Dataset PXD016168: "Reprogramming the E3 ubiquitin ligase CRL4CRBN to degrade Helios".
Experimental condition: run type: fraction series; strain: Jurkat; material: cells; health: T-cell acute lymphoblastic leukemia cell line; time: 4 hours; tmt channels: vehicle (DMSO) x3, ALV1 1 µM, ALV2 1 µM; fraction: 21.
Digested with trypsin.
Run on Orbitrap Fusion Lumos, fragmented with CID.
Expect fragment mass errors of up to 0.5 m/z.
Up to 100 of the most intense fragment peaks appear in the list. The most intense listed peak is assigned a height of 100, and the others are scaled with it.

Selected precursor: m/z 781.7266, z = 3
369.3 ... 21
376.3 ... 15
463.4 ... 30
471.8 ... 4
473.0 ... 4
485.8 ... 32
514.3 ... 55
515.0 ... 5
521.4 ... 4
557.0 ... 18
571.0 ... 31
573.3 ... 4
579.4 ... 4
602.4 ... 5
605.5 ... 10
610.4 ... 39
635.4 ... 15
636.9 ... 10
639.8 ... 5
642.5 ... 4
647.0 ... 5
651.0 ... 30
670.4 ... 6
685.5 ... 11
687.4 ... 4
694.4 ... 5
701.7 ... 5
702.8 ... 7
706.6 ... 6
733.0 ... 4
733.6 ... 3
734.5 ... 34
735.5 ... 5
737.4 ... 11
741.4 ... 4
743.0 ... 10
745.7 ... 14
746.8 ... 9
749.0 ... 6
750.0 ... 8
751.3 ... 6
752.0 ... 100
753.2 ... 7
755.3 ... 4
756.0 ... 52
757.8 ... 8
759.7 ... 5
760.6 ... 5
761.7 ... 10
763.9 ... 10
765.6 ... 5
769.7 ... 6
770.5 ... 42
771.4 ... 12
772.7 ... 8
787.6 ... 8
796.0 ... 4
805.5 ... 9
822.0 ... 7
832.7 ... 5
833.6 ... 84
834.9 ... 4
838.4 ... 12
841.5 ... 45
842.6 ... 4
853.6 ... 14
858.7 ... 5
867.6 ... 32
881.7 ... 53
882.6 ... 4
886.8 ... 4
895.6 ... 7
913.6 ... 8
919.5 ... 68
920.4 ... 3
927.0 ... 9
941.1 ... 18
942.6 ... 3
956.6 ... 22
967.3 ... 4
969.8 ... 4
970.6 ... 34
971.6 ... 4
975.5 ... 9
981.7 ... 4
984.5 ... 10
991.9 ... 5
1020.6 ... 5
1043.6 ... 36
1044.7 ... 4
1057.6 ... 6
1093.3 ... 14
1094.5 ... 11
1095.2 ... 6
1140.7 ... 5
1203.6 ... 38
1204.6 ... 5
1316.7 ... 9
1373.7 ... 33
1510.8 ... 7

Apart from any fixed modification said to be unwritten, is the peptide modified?
Yes, list a TMT 6/10/11-plex tag on the N-terminus, carbamidomethylation on C9, carbamidomethylation on C13 and a TMT 6/10/11-plex tag on K16.

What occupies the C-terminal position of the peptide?
K (lysine).

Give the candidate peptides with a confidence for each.
#1 (+229.16)-YQNVVHGLC(+57.02)SDAC(+57.02)FSK(+229.16) (almost certain, 99%)

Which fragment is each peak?
376.3 = y1 | 463.4 = y2 | 610.4 = y3 | 770.5 = y4 | 841.5 = y5 | 956.6 = y6 | 1043.6 = y7 | 1203.6 = y8 | 602.4 = y8++ | 1316.7 = y9 | 1373.7 = y10 | 687.4 = y10++ | 1510.8 = y11 | 756.0 = y11++ | 805.5 = y12++ | 521.4 = b2 | 635.4 = b3 | 734.5 = b4 | 833.6 = b5 | 970.6 = b6 | 485.8 = b6++ | 514.3 = b7++ | 1140.7 = b8 | 571.0 = b8++ | 651.0 = b9++ | 694.4 = b10++ | 752.0 = b11++ | 787.6 = b12++ | 867.6 = b13++ | 941.1 = b14++ | 984.5 = b15++ | 685.5 = b10-H2O++ | 743.0 = b11-H2O++ | 975.5 = b15-H2O++ | 942.6 = a6 | 735.5 = b4 isotope | 771.4 = y4 isotope | 842.6 = y5 isotope | 971.6 = b6 isotope | 1044.7 = y7 isotope | 1204.6 = y8 isotope

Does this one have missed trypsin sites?
It has none.